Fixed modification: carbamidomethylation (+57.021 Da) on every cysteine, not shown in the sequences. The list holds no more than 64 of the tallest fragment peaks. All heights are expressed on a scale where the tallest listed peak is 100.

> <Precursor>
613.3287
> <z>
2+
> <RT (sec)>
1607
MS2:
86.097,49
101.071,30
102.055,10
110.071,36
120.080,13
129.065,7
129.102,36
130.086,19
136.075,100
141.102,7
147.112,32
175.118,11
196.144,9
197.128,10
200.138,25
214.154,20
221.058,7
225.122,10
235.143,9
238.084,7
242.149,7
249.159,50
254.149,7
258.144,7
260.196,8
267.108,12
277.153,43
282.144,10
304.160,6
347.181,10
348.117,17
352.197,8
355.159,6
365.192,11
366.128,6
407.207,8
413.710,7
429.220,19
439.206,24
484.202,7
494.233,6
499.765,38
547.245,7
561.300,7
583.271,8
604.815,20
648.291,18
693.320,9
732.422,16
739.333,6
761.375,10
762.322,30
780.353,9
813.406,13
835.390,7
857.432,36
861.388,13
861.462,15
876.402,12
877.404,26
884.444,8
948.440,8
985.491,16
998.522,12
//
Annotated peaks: [(147.112, "y1 +K"), (260.196, "y2 +I"), (732.422, "y7"), (861.462, "y8 +E"), (998.522, "y9 +H"), (499.765, "y9^2+"), (365.192, "b3 +NIH"), (494.233, "b4 +E"), (129.102, "y1-18"), (130.086, "y1-17"), (347.181, "b3-18"), (200.138, "a2"), (604.815, "parent-17^2+"), (258.144, "int(VSA)"), (86.097, "immonium L/I"), (101.071, "immonium Q"), (102.055, "immonium E"), (110.071, "immonium H")]
Candidate peptides:
1. NIHESVSAQIK	very high, 99%
Modified residues: none | Error: -2.8 ppm | Protein match: Calcium/calmodulin dependent protein kinase I (CAMK1, A0A671W072) | Precursor neutral mass: 1224.643 Da

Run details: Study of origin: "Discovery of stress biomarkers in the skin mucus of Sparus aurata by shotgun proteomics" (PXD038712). Material from Sparus aurata was analysed. Recorded for this sample: material: skin mucus; treatment: hypoxia. Protein digestion was performed with trypsin. Recorded on Q Exactive.